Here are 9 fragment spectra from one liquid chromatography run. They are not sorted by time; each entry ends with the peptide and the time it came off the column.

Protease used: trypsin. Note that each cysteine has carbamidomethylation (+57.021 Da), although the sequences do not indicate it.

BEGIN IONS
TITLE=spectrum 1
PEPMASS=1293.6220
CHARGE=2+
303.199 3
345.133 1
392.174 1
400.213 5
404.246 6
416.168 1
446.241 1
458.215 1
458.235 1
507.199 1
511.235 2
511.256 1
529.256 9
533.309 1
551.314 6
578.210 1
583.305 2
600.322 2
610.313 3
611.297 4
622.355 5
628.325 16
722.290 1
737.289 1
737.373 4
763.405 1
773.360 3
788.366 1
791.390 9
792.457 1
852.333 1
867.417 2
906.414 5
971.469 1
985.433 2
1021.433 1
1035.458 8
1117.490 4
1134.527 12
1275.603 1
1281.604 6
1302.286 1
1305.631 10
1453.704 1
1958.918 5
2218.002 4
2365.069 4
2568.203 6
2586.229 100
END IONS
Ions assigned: 303.20 y(3), 400.21 b(4), 404.25 y(4), 511.26 b(5)-H2O, 529.26 b(5), 533.31 y(5)-H2O, 551.31 y(5), 610.31 b(6)-H2O, 611.30 b(6)-NH3, 622.36 y(6), 628.33 b(6), 737.37 y(7), 791.39 b(7), 906.41 b(8), 1035.46 b(9), 1117.49 b(10)-NH3, 1134.53 b(10), 1281.60 b(11), 1305.63 y(12), 1958.92 y(17), 2365.07 b(21)-H2O
Interpretation: ALNTEVYDEVFPVENEDAFTVGK (fairly high)
Retention time: 76.6 min

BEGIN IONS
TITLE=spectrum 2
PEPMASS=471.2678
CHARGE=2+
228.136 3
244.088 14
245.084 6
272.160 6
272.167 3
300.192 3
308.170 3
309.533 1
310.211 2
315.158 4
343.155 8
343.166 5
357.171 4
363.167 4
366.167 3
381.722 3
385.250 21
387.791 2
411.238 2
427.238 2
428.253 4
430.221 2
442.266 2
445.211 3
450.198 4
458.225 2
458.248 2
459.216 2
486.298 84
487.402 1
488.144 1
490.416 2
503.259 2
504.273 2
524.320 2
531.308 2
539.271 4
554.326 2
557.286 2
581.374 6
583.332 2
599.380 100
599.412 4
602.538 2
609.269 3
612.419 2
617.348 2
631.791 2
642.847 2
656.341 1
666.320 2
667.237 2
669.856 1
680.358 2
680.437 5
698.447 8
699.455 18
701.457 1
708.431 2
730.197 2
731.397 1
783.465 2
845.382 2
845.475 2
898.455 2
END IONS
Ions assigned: 244.09 b(3), 272.17 y(2), 300.19 y(5)++, 343.16 b(4), 385.25 y(3), 486.30 y(4), 539.27 b(6)-H2O, 557.29 b(6), 581.37 y(5)-H2O, 599.38 y(5), 680.44 y(6)-H2O, 698.45 y(6)
Interpretation: GGEVITIPR (high)
Retention time: 28.7 min

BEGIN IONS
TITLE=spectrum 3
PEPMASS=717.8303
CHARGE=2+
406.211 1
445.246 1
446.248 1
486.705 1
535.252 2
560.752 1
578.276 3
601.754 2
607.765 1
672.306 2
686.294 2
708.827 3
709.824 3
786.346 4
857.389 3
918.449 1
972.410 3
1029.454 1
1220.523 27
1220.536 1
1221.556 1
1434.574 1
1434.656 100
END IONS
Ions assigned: 406.21 y(4), 445.25 b(4)-H2O, 486.71 y(9)++, 535.25 y(5), 578.28 b(5), 601.75 y(11)-H2O++, 607.77 b(11)-NH3++, 672.31 y(6), 708.83 precursor-H2O++, 786.35 y(7), 857.39 y(8), 972.41 y(9), 1029.45 b(9), 1220.54 y(11), 1434.66 precursor
Interpretation: TITFDANHEMAGK (high)
Retention time: 20.7 min

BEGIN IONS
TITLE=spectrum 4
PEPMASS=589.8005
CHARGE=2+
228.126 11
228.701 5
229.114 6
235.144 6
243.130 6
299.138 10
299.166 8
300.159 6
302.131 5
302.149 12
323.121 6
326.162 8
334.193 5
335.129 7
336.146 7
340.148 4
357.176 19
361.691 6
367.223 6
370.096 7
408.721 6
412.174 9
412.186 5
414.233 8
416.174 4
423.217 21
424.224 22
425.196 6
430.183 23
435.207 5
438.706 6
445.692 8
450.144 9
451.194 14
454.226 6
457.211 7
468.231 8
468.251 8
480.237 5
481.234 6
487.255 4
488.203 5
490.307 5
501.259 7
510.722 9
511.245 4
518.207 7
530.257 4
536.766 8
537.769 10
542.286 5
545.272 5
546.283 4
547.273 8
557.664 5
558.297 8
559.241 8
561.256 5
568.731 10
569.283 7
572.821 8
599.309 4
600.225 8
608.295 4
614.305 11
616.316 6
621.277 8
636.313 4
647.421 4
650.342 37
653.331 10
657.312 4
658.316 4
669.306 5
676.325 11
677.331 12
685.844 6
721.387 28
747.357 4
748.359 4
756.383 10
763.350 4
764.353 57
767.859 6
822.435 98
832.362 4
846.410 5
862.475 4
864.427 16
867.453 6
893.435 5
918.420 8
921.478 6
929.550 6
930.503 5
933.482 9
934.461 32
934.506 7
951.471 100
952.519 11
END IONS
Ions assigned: 302.13 internal ETA, 340.15 b(3)-NH3, 357.18 b(3), 423.22 y(3), 511.25 b(5)-H2O, 650.34 y(5), 657.31 b(6), 721.39 y(6), 756.38 b(7), 822.44 y(7), 933.48 y(8)-H2O, 934.46 y(8)-NH3, 951.47 y(8)
Interpretation: NIETAQVFEK (high)
Retention time: 25.9 min

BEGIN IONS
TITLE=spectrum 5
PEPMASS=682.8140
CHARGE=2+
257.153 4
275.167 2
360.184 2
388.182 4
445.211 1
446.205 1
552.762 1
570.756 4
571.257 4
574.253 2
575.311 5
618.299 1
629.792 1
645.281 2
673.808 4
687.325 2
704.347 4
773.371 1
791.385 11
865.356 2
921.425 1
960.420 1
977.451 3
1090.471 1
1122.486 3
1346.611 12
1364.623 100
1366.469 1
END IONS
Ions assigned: 360.18 a(3), 388.18 b(3), 445.21 b(4), 570.76 y(10)++, 571.26 y(10)++ iso1, 574.25 b(5), 575.31 y(5), 618.30 y(11)-H2O++, 673.81 precursor-H2O++, 687.33 y(6)-NH3, 704.35 y(6), 773.37 y(7)-H2O, 791.39 y(7), 960.42 y(9)-NH3, 977.45 y(9), 1122.49 y(10)-H2O, 1364.62 precursor
Interpretation: (pyro)-QLYGESEGKENK (high)
Retention time: 11.2 min

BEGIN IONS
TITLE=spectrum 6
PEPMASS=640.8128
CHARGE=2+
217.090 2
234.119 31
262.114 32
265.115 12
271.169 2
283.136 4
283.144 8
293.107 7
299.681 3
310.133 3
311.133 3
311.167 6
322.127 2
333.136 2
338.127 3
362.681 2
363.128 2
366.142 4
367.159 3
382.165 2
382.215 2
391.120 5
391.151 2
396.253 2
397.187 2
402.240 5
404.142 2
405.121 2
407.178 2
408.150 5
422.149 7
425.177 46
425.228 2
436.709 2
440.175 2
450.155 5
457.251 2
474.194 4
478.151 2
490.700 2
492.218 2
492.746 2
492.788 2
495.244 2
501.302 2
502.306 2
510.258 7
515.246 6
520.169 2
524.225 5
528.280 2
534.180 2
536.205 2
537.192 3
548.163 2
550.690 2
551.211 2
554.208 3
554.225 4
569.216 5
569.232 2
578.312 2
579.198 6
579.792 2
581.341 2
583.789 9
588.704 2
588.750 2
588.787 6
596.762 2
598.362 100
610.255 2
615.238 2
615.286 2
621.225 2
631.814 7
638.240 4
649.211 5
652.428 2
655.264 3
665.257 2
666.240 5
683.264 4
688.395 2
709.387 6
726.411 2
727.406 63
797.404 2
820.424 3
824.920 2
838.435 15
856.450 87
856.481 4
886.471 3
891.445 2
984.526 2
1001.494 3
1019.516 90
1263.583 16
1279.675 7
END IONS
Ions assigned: 234.12 a(2), 262.11 b(2), 271.17 y(2)-NH3, 299.68 y(5)++, 311.17 internal PVN, 397.19 a(3), 402.24 y(3), 407.18 b(3)-H2O, 408.15 b(3)-NH3, 425.18 b(3), 501.30 y(4), 510.26 y(8)++, 536.21 b(4)-H2O, 537.19 b(4)-NH3, 554.23 b(4), 569.22 internal FYEE, 581.34 y(5)-NH3, 583.79 y(9)++, 598.36 y(5), 631.81 precursor-H2O++, 655.26 a(5), 665.26 b(5)-H2O, 666.24 b(5)-NH3, 683.26 b(5), 709.39 y(6)-H2O, 727.41 y(6), 838.44 y(7)-H2O, 856.45 y(7), 1001.49 y(8)-H2O, 1019.52 y(8)
Interpretation: NFYEEPVNIR (high)
Retention time: 38.3 min

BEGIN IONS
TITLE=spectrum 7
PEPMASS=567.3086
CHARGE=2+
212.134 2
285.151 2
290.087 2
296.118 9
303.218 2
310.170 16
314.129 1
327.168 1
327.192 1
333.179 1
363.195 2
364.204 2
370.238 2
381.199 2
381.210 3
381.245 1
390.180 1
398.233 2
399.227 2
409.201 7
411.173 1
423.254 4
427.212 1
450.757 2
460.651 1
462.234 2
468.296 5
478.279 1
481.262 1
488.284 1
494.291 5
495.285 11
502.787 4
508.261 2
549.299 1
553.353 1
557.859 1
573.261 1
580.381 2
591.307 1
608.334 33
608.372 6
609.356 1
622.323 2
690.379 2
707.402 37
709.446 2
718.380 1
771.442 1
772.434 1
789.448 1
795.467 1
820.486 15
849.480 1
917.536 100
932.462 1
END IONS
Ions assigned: 285.15 internal VNA, 296.12 b(3)-H2O, 310.17 y(2), 314.13 b(3), 398.23 internal LVNA, 409.20 b(4)-H2O, 423.25 y(3), 427.21 b(4), 450.76 y(8)-NH3++, 494.29 y(4), 495.29 internal PLVNA, 502.79 y(9)++, 591.31 y(5)-NH3, 608.33 y(5), 608.37 internal PLVNAL, 622.32 b(6)-H2O, 690.38 y(6)-NH3, 707.40 y(6), 820.49 y(7), 917.54 y(8)
Interpretation: ESPLVNALYK (high)
Retention time: 39.8 min

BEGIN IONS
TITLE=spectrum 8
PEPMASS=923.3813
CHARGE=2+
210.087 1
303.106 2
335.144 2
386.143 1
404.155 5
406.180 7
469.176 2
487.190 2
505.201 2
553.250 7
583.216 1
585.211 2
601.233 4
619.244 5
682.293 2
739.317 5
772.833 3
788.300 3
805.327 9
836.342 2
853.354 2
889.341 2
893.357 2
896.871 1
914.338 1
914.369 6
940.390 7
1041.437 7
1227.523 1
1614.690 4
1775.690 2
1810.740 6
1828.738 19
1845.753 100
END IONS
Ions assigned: 303.11 b(3), 335.14 y(2), 386.14 b(4)-H2O, 404.16 b(4), 406.18 y(3), 487.19 b(5)-H2O, 505.20 b(5), 553.25 y(4), 601.23 b(6)-H2O, 619.24 b(6), 682.29 y(5), 739.32 y(6), 788.30 b(7)-NH3, 805.33 b(7), 836.34 y(7)-NH3, 853.35 y(7), 889.34 b(8)-NH3, 914.37 precursor-H2O++, 940.39 y(8), 1041.44 y(9), 1227.52 y(10), 1614.69 y(14), 1845.75 precursor
Interpretation: ACATTNWTSNGEFACR (high)
Retention time: 30.8 min

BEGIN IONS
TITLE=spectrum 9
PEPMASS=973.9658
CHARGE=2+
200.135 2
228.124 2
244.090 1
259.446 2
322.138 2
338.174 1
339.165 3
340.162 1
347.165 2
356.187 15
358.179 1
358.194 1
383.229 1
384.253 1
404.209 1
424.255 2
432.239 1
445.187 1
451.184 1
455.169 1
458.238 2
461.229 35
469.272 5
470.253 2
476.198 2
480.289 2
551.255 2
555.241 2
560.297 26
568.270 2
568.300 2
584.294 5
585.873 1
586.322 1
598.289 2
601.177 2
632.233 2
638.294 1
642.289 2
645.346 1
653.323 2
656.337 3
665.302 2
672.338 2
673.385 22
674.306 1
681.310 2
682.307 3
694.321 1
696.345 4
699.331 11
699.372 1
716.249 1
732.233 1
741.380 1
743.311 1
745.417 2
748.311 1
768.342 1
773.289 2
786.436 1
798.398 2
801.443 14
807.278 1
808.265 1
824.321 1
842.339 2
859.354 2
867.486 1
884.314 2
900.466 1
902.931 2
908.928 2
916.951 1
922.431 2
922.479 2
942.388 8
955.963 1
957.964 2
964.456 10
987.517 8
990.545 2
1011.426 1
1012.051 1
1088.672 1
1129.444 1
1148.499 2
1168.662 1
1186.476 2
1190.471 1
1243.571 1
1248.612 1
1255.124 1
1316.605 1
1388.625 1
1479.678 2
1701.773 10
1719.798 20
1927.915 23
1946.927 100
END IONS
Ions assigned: 200.14 a(2), 244.09 internal GDA, 338.17 b(3)-H2O, 339.17 b(3)-NH3, 356.19 b(3), 404.21 y(4), 461.23 y(5), 469.27 b(4), 470.25 internal LQLD, 560.30 y(6), 584.29 b(5), 673.39 y(7), 681.31 b(6)-H2O, 682.31 y(13)++, 699.33 b(6), 801.44 y(9), 842.34 b(7)-NH3, 859.35 b(7), 916.95 y(17)++, 942.39 b(8)-H2O, 987.52 y(10), 1129.44 b(9)-NH3, 1186.48 b(10)-NH3, 1248.61 y(12), 1701.77 y(16)-H2O, 1719.80 y(16)
Interpretation: NLQLDDCTWGAIVGDAAK (high)
Retention time: 68.9 min